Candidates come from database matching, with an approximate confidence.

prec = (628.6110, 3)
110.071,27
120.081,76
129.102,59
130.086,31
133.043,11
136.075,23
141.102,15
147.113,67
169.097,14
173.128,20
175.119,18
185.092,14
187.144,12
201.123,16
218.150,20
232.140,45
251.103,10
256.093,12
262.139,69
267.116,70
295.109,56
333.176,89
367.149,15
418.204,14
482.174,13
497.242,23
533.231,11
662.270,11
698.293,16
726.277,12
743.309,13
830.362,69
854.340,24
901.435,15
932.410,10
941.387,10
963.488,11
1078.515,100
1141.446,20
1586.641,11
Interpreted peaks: imm. H (110.07), a2 (173.13), y1 (175.12), b2 (201.12), y2 (232.14), y5^2 (267.12), y4 (418.20), y5 (533.23), y6 (662.27), y8 (830.36), y9-NH3 (941.39), y14 (1586.64)
Top candidate: ISPADSW(diox)HQPAEDADGR - moderate, 80%
Neutral mass: 1882.811 Da

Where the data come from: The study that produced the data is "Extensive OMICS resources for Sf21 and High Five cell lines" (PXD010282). Organisms in this study: Spodoptera frugiperda and Trichoplusia ni. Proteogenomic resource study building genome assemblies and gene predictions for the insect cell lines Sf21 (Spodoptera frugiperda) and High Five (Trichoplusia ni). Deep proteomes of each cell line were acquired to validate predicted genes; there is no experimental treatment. Conditions of this sample: strain: Sf21; material: cells; extract: tryptic peptides, high pH reversed-phase prefractionated; method: MaxQuant Andromeda peak list, HCD FTMS. Digested with trypsin. Peaks come from MaxQuant's processed lists, in which most multiply charged fragments are given as 1+.